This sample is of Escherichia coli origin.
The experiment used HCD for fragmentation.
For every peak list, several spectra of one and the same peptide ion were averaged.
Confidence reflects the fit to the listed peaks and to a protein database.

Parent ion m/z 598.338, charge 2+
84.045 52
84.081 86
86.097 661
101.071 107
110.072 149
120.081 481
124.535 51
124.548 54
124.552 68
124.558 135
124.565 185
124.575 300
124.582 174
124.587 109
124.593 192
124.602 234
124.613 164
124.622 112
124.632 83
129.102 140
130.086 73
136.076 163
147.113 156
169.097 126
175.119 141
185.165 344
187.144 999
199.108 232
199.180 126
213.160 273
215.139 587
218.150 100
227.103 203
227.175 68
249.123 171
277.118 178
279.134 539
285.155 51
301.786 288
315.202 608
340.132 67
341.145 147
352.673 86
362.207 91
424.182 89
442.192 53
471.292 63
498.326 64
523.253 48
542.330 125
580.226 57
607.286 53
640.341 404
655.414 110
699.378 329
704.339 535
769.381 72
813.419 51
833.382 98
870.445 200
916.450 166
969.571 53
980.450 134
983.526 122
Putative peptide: PENTVIAGVPAK 0.99
Chemical formula: C53H90N14O17 | Theoretical neutral mass: 1194.6608 Da | Intensity explained: 25% | Bonds covered: 9 of 11 | Protein: Putative lipopolysaccharide biosynthesis O-acetyl transferase WbbJ (wbbJ, P37750) | Residues: 170-181 | Order not shown by the fragments: P1-E2, G8-V9
Fragment ions: {"147.113": "y1", "218.150": "y2", "315.202": "y3", "471.292": "y5", "542.330": "y6", "655.414": "y7", "969.571": "y10", "227.103": "b2", "341.145": "b3", "442.192": "b4", "129.102": "y1-H2O", "130.086": "y1-NH3", "424.182": "b4-H2O", "523.253": "b5-H2O", "199.108": "a2", "84.045": "immonium E-H2O", "84.081": "immonium K-NH3", "86.097": "immonium L/I"}